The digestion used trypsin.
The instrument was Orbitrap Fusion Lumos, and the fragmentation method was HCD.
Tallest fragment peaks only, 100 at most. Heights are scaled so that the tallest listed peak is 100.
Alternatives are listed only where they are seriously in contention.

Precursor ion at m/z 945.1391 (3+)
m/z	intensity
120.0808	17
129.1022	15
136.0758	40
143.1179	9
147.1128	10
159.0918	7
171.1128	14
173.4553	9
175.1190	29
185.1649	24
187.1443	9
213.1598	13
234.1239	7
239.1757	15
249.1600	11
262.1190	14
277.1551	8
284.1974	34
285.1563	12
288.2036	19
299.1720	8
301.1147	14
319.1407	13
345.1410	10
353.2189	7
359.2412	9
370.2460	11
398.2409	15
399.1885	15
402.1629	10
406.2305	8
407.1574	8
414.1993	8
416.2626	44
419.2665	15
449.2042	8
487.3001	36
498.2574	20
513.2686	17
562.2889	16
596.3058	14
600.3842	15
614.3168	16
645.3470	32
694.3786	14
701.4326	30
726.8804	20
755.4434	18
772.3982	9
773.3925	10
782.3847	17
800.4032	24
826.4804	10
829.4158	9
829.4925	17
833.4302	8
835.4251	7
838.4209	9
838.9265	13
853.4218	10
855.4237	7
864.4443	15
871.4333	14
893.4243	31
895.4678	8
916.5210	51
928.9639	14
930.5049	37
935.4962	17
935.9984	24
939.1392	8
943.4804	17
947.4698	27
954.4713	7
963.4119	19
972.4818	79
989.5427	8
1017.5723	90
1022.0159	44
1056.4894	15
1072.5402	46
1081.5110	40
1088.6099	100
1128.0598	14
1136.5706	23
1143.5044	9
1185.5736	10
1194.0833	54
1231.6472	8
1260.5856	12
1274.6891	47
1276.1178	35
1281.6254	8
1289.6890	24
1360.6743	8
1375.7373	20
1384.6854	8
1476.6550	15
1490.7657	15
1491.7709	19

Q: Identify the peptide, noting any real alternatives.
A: IGLYDQTVSEQFYPYIRPQETGTK (99%)

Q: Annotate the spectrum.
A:
120.0808 imm. F
129.1022 y1-H2O
136.0758 imm. Y
143.1179 a2
147.1128 y1
171.1128 b2
284.1974 b3
345.1410 DQT internal
406.2305 y4
407.1574 YDQ internal
449.2042 GLYD internal
562.2889 b5
645.3470 y11^2
726.8804 y12^2
773.3925 b7-H2O
864.4443 y14^2
928.9639 y15^2
939.1392 precursor-H2O^3
972.4818 y16^2
1022.0159 y17^2
1072.5402 y18^2
1128.0598 y19-NH3^2
1136.5706 y19^2
1185.5736 y20-NH3^2
1194.0833 y20^2
1289.6890 y11
1360.6743 y23^2
Probable second peptide in the scan: VLGGADTWATSQTLAGAIR/2 at m/z 944.50, with y1 175.1190, b2 213.1598, y2 288.2036, y3 359.2412, b5 398.2409, y4 416.2626, y5 487.3001, b6 513.2686, y6 600.3842, b7 614.3168, y7 701.4326, y8 829.4925, b9 871.4333, y9 916.5210, y10 1017.5723, y11 1088.6099, y12 1274.6891, y13 1375.7373, y14 1490.7657